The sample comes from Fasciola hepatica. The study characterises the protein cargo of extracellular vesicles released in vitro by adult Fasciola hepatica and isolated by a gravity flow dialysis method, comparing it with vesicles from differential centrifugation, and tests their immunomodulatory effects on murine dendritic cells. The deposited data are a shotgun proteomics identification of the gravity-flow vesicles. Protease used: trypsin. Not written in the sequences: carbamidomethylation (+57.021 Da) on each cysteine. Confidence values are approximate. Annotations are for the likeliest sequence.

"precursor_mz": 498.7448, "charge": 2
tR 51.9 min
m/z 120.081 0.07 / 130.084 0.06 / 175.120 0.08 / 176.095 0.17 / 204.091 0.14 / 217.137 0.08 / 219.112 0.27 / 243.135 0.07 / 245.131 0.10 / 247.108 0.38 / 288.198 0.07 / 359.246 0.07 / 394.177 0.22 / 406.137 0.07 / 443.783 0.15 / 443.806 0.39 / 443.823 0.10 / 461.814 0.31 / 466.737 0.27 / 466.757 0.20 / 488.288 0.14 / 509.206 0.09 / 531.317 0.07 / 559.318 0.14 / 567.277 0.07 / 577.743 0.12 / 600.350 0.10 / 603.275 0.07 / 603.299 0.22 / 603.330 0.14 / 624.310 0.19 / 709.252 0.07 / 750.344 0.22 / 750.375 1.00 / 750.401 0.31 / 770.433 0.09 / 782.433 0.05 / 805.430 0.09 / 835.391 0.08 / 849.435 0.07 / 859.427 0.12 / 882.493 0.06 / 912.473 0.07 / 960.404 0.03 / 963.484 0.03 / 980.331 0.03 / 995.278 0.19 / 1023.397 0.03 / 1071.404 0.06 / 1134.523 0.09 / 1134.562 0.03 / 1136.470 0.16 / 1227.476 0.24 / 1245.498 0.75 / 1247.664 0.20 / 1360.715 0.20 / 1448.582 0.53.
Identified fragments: 750.375 [y6], 247.108 [b2], 219.112 [a2], 394.177 [b3], 603.299 [y5], 488.288 [y4], 509.206 [b4], 175.120 [y1], 849.435 [y7], 359.246 [y3], 120.081 [F immonium], 288.198 [y2]
Match: M[+15.9949]VFDEAIR
Posterior probability: 99%
Close rivals: -
Mass error: +0.4 ppm | Bonds covered: 7 of 7 | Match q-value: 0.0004 | From protein: Ras C3 botulinum toxin substrate 1 (D915_003104, A0A4E0RED5) | Protein's organism: Fasciola hepatica | Measured neutral mass: 995.475 Da